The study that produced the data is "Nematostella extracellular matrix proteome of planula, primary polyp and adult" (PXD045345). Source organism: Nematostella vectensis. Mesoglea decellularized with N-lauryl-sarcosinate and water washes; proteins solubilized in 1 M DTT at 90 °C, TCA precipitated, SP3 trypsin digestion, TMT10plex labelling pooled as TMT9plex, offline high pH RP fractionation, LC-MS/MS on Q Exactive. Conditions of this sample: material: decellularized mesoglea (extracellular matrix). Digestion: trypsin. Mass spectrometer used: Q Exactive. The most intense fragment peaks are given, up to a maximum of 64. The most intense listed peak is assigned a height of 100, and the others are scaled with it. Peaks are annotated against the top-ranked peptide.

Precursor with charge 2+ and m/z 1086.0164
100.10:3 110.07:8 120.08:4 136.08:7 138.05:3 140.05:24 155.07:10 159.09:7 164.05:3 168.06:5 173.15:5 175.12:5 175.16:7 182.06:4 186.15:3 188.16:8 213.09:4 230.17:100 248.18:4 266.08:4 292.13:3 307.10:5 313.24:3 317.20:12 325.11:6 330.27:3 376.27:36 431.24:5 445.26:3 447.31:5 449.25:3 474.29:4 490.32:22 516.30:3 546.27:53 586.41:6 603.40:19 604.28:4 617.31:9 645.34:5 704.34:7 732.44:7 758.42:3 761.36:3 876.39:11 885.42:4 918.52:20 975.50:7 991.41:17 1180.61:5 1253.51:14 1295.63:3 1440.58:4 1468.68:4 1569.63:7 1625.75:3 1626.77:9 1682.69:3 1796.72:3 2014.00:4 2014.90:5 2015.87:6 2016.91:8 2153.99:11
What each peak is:
- 376.27: y1
- 490.32: y2
- 603.40: y3
- 732.44: y4
- 918.52: y5
- 1180.61: y7
- 1295.63: y8
- 1625.75: y12
- 317.20: b1
- 431.24: b2
- 546.27: b3
- 617.31: b4
- 704.34: b5
- 761.36: b6
- 876.39: b7
- 991.41: b8
- 1253.51: b10
- 120.08: immonium F
- 159.09: immonium W
- 230.17: whole tag
Candidate peptides: {"(tmt)-SNDASGDDFDWELNK(tmt)": 0.99}
Modified residues: a TMT 6/10/11-plex tag on the N-terminus and a TMT 6/10/11-plex tag on K15
Chemical formula: C88[13C]8H141N21[15N]2O34
Error: -1.7 ppm
Matched intensity: 60%
Cleavages seen: 13 of 14
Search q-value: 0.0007
Source protein: MAM and LDL-receptor class A domain-containing protein (NEMVEDRAFT_v1g239043, A7RL31)
Cleavage: one end was not made by the enzyme